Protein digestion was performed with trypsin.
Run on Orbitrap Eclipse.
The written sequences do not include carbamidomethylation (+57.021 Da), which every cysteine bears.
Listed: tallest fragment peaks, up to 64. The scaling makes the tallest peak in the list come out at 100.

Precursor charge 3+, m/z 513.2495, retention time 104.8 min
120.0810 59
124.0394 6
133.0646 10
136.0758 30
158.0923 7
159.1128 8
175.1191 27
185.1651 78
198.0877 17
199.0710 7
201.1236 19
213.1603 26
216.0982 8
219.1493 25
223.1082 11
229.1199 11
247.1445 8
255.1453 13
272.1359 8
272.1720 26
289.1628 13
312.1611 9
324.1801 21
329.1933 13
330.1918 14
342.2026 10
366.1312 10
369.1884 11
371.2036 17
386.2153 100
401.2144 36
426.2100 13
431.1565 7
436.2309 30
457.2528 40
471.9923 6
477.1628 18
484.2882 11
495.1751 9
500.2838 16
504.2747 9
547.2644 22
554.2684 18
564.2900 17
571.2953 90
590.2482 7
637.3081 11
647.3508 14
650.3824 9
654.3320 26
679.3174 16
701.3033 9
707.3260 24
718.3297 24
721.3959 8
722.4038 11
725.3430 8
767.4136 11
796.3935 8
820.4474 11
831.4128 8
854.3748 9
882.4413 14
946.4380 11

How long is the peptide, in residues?
It contains 14 residues.

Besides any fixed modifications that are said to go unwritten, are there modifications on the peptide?
Yes. To report: oxidation on M8.

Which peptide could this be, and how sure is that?
1. IVESYDLM[Oxidation]NAGGPR 99%

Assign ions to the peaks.
386.22  y4
571.30  y6
185.17  a2
457.25  y5
136.08  Imm-Y
175.12  y1
272.17  y2
213.16  b2
654.33  y7-CH4SO
718.33  y7
707.33  b6
201.12  int(VE-CO)
554.27  y6-NH3
882.44  y9-CH4SO
329.19  y3
255.15  y2-NH3
767.41  y8-CH4SO
946.44  y9
229.12  int(VE)
369.19  y4-NH3
366.13  int(SYD)
342.20  b3
495.18  int(ESYD)
701.30  y7-NH3
831.41  y8
158.09  y1-NH3

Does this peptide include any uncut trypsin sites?
None.

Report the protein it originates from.
3-oxoacyl-[acyl-carrier-protein] synthase 1 (kasA, P9WQD9), residues 122 to 135.

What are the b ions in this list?
b2, b3 and b6.